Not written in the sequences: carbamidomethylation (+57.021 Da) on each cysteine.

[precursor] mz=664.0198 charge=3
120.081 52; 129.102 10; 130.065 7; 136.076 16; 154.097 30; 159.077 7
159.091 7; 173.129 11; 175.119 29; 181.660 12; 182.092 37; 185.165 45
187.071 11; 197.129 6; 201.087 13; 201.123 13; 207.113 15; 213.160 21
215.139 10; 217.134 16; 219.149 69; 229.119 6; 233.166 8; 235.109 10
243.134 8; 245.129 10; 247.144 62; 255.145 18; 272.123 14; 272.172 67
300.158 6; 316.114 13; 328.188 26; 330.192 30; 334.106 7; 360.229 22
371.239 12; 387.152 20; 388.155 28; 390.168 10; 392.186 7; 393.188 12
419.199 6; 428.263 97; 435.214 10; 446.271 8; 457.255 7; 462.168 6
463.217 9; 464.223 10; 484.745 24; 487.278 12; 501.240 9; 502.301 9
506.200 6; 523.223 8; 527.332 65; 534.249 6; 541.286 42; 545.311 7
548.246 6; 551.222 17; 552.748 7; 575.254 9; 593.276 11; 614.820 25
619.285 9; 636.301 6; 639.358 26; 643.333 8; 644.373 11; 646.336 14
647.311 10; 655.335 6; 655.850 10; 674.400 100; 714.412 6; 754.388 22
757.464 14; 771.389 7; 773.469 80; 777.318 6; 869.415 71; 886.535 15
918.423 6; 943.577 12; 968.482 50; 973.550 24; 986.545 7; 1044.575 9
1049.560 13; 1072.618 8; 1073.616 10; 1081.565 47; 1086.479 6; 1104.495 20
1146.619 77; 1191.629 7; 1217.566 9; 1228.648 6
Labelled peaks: imm. F at 120.081 | y1 at 175.119 | a2 at 185.165 | b2 at 213.160 | y2-17 at 255.145 | y2 at 272.172 | int EGI at 300.158 | b3 at 328.188 | int GM[Oxidation]E at 334.106 | y3 at 371.239 | y4 at 428.263 | y5 at 527.332 | b6 at 643.333 | y6 at 674.400 | b8 at 771.389 | y7 at 773.469 | b9 at 918.423 | y9 at 943.577 | y10 at 1072.618 | y10 isotope at 1073.616 | b11-18 at 1086.479 | b11 at 1104.495 | b12 at 1217.566
First choice: LVDLSDAGM[Oxidation]EGIVFVGVPR [fairly high]
PTMs: oxidation on M9
Monoisotopic mass: 1989.0241 Da
Error: +6.8 ppm
Matched intensity: 36%
Bond coverage: 14 of 18
Residues whose order the peaks leave open: L1-V2, L4-D6, A7-G8
Likely interfering peptide: VFLVDDHEVVR/2 at m/z 664.35, with b2 at 247.144 | b3 at 360.229 | y4 at 502.301 | y5 at 639.358 | y6 at 754.388 | y7 at 869.415 | y8 at 968.482 | y9 at 1081.565

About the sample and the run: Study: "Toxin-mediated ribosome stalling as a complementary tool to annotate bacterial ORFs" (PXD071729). The sample was obtained from Mycobacterium tuberculosis H37Rv. The proteins had been digested by trypsin. Tandem mass spectra were obtained on Orbitrap Eclipse.